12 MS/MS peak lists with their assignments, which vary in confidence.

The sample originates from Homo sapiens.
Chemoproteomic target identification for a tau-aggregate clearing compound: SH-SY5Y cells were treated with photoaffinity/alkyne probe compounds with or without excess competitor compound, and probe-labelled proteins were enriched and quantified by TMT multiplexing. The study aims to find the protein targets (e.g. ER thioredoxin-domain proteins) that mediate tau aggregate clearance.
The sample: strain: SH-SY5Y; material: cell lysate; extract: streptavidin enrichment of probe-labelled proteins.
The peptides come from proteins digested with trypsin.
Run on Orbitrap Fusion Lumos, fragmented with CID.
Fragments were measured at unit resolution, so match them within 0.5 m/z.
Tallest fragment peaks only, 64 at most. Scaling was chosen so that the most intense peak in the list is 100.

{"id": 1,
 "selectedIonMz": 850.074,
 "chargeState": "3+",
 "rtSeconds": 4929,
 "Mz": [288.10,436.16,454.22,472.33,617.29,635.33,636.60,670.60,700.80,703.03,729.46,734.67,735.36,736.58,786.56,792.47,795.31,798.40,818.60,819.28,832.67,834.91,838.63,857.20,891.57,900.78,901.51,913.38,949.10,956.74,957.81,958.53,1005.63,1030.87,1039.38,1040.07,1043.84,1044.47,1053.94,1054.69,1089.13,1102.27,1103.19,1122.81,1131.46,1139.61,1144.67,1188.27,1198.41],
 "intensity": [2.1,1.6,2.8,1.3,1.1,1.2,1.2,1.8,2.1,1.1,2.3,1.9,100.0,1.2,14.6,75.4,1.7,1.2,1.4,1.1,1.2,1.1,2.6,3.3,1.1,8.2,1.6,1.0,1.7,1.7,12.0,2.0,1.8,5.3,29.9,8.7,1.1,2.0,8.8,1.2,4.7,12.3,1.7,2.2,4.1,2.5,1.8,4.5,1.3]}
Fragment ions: 288.10 = y2, 454.22 = b5-H2O, 792.47 = y18(3+), 857.20 = y12(2+), 900.78 = y13(2+), 957.81 = y14(2+) or b15(2+), 1039.38 = y15(2+)
Rank 1: SSPTVYNSPTDK[TMT6plex]EDYMTDLR [0.90]
Modified residues: a TMT 6/10/11-plex tag on K12
Elemental formula: C106[13C]4H171N26[15N]O40S
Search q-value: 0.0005

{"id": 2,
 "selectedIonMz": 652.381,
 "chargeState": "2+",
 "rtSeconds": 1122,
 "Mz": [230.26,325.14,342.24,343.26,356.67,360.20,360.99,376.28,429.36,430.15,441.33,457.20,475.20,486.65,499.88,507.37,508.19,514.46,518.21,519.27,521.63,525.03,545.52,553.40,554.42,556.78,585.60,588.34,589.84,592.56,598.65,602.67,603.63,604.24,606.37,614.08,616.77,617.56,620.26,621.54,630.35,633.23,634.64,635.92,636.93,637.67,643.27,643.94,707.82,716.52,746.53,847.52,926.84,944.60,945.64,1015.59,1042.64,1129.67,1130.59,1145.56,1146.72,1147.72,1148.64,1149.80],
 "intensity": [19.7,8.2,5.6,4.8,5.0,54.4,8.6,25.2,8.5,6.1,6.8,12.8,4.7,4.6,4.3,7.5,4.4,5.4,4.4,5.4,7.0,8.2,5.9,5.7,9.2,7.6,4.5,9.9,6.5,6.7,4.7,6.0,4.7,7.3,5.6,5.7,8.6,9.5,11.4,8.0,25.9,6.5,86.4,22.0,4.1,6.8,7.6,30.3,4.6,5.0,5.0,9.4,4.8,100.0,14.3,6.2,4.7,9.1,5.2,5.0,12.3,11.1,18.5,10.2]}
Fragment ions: 342.24 = y3-H2O, 360.20 = y3, 429.36 = a2, 457.20 = y4-H2O, 475.20 = y4, 588.34 = y5, 716.52 = b5, 746.53 = y7, 847.52 = y8, 944.60 = b7, 945.64 = b7 M+1, 1015.59 = b8, 1129.67 = b9, 1130.59 = b9 M+1
Rank 1: K[TMT6plex]VTGTLDANR [0.85]
Modified residues: a TMT 6/10/11-plex tag on K1
Elemental formula: C52[13C]4H99N16[15N]O18
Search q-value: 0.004

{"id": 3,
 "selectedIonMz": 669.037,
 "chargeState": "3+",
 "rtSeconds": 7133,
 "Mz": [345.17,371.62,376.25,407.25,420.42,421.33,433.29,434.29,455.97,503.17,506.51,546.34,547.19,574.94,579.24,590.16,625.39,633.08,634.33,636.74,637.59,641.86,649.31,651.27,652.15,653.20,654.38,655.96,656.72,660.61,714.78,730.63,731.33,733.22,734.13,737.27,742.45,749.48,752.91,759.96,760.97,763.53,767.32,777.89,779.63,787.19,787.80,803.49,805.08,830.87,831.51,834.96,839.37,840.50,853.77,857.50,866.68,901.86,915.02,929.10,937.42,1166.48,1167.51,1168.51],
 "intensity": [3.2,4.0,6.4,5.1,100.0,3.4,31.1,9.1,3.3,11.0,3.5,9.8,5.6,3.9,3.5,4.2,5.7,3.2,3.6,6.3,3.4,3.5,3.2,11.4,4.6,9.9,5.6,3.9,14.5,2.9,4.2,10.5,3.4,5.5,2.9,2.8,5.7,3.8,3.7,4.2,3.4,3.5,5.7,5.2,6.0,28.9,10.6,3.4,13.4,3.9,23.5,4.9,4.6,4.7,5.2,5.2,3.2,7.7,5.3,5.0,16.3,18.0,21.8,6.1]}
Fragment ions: 345.17 = b4, 376.25 = y1, 420.42 = y6(2+), 433.29 = y2, 434.29 = y2 M+1, 546.34 = y3, 730.63 = b15(2+) or y12-NH3(2+), 733.22 = b8, 734.13 = b8 M+1, 742.45 = y5, 787.19 = b16(2+), 1166.48 = b12
Rank 1: TSGVPSGFNFTAPPVLGK[TMT6plex] [0.99]
Modified residues: a TMT 6/10/11-plex tag on K18
Elemental formula: C90[13C]4H146N21[15N]O26
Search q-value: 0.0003

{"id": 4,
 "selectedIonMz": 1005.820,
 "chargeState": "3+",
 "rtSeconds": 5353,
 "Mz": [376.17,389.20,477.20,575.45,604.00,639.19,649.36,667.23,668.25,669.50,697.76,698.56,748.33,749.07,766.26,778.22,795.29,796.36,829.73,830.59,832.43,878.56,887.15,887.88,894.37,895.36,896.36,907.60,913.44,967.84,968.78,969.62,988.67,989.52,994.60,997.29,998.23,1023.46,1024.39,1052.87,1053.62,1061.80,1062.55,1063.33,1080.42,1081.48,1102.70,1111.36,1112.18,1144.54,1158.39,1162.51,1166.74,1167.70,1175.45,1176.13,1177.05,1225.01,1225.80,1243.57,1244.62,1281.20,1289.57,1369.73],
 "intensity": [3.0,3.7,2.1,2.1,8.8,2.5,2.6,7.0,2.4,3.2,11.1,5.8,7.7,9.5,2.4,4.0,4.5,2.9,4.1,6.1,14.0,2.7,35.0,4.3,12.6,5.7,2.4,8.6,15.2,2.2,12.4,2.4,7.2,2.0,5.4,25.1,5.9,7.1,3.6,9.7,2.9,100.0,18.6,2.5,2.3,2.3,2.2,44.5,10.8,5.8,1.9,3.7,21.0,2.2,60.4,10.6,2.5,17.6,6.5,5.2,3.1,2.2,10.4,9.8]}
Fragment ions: 376.17 = y1, 575.45 = y6(2+), 604.00 = y7(2+), 667.23 = b5, 668.25 = b5 M+1, 669.50 = y8(2+), 697.76 = y9(2+), 795.29 = b6, 796.36 = b6 M+1, 887.15 = y12(2+), 894.37 = b7, 895.36 = b7 M+1, 913.44 = y20(3+), 968.78 = y13(2+), 997.29 = y14(2+), 1023.46 = b8, 1024.39 = b8 M+1, 1052.87 = y15-H2O(2+) or y15-NH3(2+), 1061.80 = y15(2+), 1062.55 = b9-H2O, 1080.42 = b9, 1111.36 = y16(2+), 1175.45 = y17(2+), 1225.01 = y18(2+), 1243.57 = b10, 1244.62 = b10 M+1, 1289.57 = y19(2+)
Rank 1: FMC[Carbamidomethyl]EVQVEGYNYTGMGNSTNK[TMT6plex]K[TMT6plex] [0.99]
Modified residues: carbamidomethylation on C3, a TMT 6/10/11-plex tag on K21 and a TMT 6/10/11-plex tag on K22
Elemental formula: C124[13C]8H205N31[15N]2O41S3
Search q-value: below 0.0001

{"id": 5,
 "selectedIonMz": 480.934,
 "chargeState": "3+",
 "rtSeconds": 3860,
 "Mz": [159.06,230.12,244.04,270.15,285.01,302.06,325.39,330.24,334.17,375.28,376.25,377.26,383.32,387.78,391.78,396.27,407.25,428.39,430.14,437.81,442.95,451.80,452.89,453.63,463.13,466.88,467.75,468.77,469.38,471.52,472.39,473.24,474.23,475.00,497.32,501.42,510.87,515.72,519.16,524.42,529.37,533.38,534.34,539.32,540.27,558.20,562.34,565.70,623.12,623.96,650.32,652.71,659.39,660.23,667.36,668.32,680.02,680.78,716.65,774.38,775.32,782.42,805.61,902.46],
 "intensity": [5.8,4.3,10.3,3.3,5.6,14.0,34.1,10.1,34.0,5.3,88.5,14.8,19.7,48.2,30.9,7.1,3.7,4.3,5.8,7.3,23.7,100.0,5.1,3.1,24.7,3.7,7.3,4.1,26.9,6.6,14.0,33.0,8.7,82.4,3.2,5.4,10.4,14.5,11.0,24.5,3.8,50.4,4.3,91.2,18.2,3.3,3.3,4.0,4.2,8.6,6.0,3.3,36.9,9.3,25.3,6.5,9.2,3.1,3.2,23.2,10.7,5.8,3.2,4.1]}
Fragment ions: 159.06 = immonium W, 270.15 = y2(2+), 330.24 = b3(2+), 334.17 = y3(2+), 376.25 = y1, 377.26 = y1 M+1, 387.78 = b4(2+), 391.78 = y4(2+), 442.95 = b5-H2O(2+) or y6(3+), 451.80 = b5(2+), 473.24 = b2, 474.23 = b2 M+1, 475.00 = parent-H2O(3+), 524.42 = b6-H2O(2+), 533.38 = b6(2+), 539.32 = y2, 540.27 = y2 M+1, 650.32 = y3-NH3, 659.39 = b3, 660.23 = b3 M+1, 667.36 = y3, 668.32 = y3 M+1, 774.38 = b4, 775.32 = b4 M+1, 782.42 = y4, 902.46 = b5
Rank 1: DK[TMT6plex]WDQYK[TMT6plex] [0.95]
Modified residues: a TMT 6/10/11-plex tag on K2 and a TMT 6/10/11-plex tag on K7
Elemental formula: C61[13C]8H103N13[15N]2O18
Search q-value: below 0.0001

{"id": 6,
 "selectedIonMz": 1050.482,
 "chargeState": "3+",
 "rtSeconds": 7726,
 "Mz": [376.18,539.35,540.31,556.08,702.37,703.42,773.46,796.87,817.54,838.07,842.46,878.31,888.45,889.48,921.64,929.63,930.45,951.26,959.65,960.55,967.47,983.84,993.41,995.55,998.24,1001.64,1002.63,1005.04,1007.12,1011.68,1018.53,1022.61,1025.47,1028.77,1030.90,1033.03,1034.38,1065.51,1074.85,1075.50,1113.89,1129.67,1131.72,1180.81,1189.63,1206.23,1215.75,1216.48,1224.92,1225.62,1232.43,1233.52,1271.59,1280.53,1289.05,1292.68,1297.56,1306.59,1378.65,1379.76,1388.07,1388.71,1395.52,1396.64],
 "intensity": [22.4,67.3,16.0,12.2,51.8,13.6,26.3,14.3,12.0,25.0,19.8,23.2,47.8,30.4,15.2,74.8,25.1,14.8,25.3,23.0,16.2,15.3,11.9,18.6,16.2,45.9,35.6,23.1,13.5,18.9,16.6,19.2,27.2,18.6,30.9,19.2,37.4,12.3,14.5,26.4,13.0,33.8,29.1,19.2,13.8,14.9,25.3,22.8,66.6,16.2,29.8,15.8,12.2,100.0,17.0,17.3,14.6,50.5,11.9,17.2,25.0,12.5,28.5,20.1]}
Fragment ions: 376.18 = y1, 539.35 = y2, 540.31 = y2 M+1, 702.37 = y3, 703.42 = y3 M+1, 773.46 = y4, 796.87 = y12(2+), 888.45 = y5, 889.48 = y5 M+1, 929.63 = b16(2+), 959.65 = y14(2+), 1001.64 = y6, 1002.63 = y6 M+1, 1007.12 = y15-H2O(2+), 1074.85 = b19(2+), 1129.67 = y8, 1131.72 = b20(2+), 1215.75 = b22-H2O(2+), 1224.92 = b22(2+), 1232.43 = b11, 1233.52 = b11 M+1, 1292.68 = y9, 1378.65 = b24-H2O(2+), 1388.07 = b24(2+), 1395.52 = b12, 1396.64 = b12 M+1
Rank 1: TPYTM[Oxidation]SYGDSLYYNNAYGALDAYYK[TMT6plex] [0.90]
Modified residues: oxidation on M5 and a TMT 6/10/11-plex tag on K25
Elemental formula: C142[13C]4H202N29[15N]O46S
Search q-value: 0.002

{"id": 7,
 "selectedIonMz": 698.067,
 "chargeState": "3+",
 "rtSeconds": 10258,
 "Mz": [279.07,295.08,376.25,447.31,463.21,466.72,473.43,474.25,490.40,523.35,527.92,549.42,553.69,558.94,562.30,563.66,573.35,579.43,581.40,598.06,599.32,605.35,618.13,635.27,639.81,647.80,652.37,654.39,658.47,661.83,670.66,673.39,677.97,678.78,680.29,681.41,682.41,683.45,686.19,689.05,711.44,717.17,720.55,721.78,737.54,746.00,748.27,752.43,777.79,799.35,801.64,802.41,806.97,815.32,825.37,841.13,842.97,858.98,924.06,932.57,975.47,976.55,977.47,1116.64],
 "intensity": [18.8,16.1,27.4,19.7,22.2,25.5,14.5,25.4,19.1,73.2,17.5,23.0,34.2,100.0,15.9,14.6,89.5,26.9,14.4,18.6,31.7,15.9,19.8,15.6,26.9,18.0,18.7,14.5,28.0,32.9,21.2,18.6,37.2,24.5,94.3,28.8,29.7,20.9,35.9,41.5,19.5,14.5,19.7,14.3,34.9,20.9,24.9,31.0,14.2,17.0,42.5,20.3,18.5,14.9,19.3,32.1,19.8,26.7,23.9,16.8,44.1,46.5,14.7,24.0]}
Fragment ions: 376.25 = y1, 463.21 = y2, 599.32 = y9(2+), 682.41 = b13-H2O(2+) or y11-H2O(2+), 711.44 = y4 or b6, 748.27 = y12(2+), 825.37 = b7, 858.98 = b16(2+)
Rank 1: NILEQINALTGTLFTSK[TMT6plex] [0.40]

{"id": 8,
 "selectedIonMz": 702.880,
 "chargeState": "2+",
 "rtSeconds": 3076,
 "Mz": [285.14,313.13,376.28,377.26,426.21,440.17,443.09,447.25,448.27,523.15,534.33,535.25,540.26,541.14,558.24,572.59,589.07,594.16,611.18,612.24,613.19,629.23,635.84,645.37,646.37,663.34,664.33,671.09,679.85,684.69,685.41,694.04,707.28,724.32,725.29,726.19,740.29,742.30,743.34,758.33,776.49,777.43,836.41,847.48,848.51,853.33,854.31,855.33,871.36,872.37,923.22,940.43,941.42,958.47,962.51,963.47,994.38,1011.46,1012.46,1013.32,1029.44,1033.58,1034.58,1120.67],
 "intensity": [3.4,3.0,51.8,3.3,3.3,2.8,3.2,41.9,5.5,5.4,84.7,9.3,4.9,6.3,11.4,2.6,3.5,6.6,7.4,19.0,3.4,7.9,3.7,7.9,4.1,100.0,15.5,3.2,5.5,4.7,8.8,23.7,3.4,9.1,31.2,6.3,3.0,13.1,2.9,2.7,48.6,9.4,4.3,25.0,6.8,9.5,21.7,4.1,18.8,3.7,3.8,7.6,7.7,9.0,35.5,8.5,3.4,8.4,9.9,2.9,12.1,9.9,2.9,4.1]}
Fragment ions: 285.14 = b3, 376.28 = y1, 377.26 = y1 M+1, 426.21 = b5-NH3, 443.09 = b5, 447.25 = y2, 448.27 = y2 M+1, 534.33 = y3, 535.25 = y3 M+1, 540.26 = b6-H2O, 541.14 = b6-NH3, 558.24 = b6, 611.18 = b7-H2O, 612.24 = b7-NH3, 613.19 = b7-NH3 M+1, 629.23 = b7, 645.37 = y4-H2O, 663.34 = y4, 664.33 = y4 M+1, 694.04 = parent-H2O(2+), 724.32 = b8-H2O, 725.29 = b8-NH3, 726.19 = b8-NH3 M+1, 742.30 = b8, 743.34 = b8 M+1, 776.49 = y5, 777.43 = y5 M+1, 847.48 = y6, 848.51 = y6 M+1, 853.33 = b9-H2O, 854.31 = b9-NH3, 855.33 = b9-NH3 M+1, 871.36 = b9, 872.37 = b9 M+1, 940.43 = b10-H2O, 941.42 = b10-NH3, 958.47 = b10, 962.51 = y7, 963.47 = y7 M+1, 1011.46 = b11-H2O, 1012.46 = b11-NH3, 1013.32 = b11-NH3 M+1, 1029.44 = b11, 1033.58 = y8, 1034.58 = y8 M+1, 1120.67 = y9
Rank 1: LGNSADALESAK[TMT6plex] [0.99]
Modified residues: a TMT 6/10/11-plex tag on K12
Elemental formula: C56[13C]4H102N15[15N]O22
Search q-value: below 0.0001

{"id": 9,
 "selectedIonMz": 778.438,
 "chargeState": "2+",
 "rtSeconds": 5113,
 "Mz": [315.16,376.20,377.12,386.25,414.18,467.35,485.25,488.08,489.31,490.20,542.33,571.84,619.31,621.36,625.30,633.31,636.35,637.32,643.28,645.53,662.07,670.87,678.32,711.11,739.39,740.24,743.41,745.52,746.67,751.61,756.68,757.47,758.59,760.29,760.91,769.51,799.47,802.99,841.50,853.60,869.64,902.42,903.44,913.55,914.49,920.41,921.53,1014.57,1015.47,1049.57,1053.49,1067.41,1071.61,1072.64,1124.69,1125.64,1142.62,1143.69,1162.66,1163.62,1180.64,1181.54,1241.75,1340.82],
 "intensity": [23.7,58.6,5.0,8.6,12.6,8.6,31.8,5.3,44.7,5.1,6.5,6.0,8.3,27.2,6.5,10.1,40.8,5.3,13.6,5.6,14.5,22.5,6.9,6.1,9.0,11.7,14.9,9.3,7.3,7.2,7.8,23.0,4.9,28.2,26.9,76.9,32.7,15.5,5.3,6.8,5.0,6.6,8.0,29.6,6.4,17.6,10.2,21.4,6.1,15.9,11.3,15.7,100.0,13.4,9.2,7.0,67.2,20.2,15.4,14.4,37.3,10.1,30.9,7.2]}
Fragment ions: 315.16 = b3, 376.20 = y1, 377.12 = y1 M+1, 386.25 = a4, 414.18 = b4, 467.35 = b5-H2O, 485.25 = b5, 489.31 = y2, 490.20 = y2 M+1, 542.33 = b6, 571.84 = y8(2+), 619.31 = y3-NH3, 621.36 = y9(2+), 625.30 = b7-H2O, 636.35 = y3, 637.32 = y3 M+1, 643.28 = b7, 670.87 = y10(2+), 739.39 = b8-H2O, 757.47 = b8, 758.59 = b8 M+1, 769.51 = parent-H2O(2+), 799.47 = y4, 902.42 = b9-H2O, 903.44 = b9-NH3, 913.55 = y5, 914.49 = y5 M+1, 920.41 = b9, 921.53 = b9 M+1, 1014.57 = y6, 1015.47 = y6 M+1, 1049.57 = b10-H2O, 1053.49 = y7-H2O, 1067.41 = b10, 1071.61 = y7, 1072.64 = y7 M+1, 1124.69 = y8-H2O, 1142.62 = y8, 1143.69 = y8 M+1, 1162.66 = b11-H2O, 1180.64 = b11, 1181.54 = b11 M+1, 1241.75 = y9, 1340.82 = y10
Rank 1: SQVVAGTNYFIK[TMT6plex] [0.99]
Modified residues: a TMT 6/10/11-plex tag on K12
Elemental formula: C69[13C]4H115N16[15N]O20
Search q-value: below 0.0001

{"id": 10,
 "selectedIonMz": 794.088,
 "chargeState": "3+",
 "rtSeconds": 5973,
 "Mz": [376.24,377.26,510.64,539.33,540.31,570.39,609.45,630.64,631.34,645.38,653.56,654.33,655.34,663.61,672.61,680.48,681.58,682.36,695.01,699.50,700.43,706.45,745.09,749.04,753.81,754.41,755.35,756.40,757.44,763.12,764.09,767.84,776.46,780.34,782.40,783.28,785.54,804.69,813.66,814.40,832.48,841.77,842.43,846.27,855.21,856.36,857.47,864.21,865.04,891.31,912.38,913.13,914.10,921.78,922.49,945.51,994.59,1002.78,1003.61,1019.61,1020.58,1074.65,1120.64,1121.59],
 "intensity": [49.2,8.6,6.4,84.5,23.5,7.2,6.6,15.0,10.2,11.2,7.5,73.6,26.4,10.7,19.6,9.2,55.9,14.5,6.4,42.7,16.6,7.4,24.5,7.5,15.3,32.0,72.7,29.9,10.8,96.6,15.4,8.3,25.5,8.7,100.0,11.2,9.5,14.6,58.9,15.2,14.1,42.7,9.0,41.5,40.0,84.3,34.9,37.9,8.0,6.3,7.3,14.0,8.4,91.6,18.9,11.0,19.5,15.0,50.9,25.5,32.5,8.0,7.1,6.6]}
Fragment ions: 376.24 = y1, 377.26 = y1 M+1, 539.33 = y2, 540.31 = y2 M+1, 631.34 = b8(2+), 654.33 = y3, 655.34 = y3 M+1, 680.48 = y12(3+), 681.58 = b9(2+), 699.50 = b4, 700.43 = b4 M+1, 755.35 = y4, 756.40 = y4 M+1, 763.12 = b10(2+), 813.66 = b11(2+), 832.48 = y11-H2O(2+), 841.77 = y11(2+), 856.36 = y5, 857.47 = y5 M+1, 864.21 = b12(2+), 912.38 = b13-H2O(2+), 921.78 = b13(2+), 1019.61 = y6, 1074.65 = b7, 1120.64 = y7
Rank 1: EVIK[TMT6plex]PYDWTYTTDYK[TMT6plex] [0.99]
Modified residues: a TMT 6/10/11-plex tag on K4 and a TMT 6/10/11-plex tag on K15
Elemental formula: C107[13C]8H168N20[15N]2O32
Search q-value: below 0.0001

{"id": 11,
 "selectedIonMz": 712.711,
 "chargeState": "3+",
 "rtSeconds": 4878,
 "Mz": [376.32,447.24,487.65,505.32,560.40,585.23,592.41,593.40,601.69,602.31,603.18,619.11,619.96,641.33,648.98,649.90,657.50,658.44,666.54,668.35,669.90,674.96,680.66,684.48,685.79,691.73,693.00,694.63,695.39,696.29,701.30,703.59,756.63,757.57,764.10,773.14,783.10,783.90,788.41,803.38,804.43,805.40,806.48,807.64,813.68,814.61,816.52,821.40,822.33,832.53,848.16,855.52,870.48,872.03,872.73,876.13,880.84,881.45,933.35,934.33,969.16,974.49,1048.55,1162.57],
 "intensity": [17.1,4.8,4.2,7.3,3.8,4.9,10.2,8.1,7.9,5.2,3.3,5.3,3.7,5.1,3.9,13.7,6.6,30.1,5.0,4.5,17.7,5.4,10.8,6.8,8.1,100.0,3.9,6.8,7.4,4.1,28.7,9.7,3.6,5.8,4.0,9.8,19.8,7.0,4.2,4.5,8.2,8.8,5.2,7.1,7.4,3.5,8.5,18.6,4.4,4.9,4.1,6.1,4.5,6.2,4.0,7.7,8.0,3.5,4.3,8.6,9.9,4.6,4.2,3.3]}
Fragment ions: 376.32 = y1, 505.32 = y2, 592.41 = y3, 657.50 = b4, 658.44 = b9(2+), 674.96 = y9(2+), 773.14 = b11(2+), 788.41 = b5, 803.38 = y5-H2O, 804.43 = y5-NH3, 816.52 = b12(2+), 821.40 = y5, 822.33 = y5 M+1, 974.49 = b6, 1048.55 = y7, 1162.57 = y8
Rank 1: K[TMT6plex]LGEMWNNLNDSEK[TMT6plex] [0.75]; [TMT6plex]-KLGEMWNNLNDSEK[TMT6plex] [0.20]

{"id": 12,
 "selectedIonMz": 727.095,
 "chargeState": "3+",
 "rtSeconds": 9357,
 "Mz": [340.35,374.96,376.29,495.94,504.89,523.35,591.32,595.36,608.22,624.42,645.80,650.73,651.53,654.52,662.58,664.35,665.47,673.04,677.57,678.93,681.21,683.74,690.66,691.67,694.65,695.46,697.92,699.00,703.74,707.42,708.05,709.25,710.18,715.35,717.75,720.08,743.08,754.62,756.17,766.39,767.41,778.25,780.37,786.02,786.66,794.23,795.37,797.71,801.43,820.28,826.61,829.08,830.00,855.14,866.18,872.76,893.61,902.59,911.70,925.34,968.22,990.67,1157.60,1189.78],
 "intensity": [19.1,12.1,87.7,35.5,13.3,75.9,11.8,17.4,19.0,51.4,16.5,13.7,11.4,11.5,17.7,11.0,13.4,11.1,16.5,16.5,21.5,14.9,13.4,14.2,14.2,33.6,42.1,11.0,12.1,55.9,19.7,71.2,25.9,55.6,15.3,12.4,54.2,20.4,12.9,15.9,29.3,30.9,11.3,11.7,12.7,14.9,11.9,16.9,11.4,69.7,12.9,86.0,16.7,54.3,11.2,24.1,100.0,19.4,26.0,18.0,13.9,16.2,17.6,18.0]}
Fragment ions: 340.35 = b3, 376.29 = y1, 523.35 = y2, 624.42 = y3, 654.52 = b7, 695.46 = y4, 743.08 = b15(2+), 766.39 = y5, 778.25 = b16(2+), 820.28 = b17-H2O(2+), 829.08 = b17(2+), 893.61 = b18-H2O(2+), 902.59 = b18(2+)
Rank 1: ILIIGGSIANFTNVAATFK[TMT6plex] [0.90]
Modified residues: a TMT 6/10/11-plex tag on K19
Elemental formula: C99[13C]4H168N23[15N]O27
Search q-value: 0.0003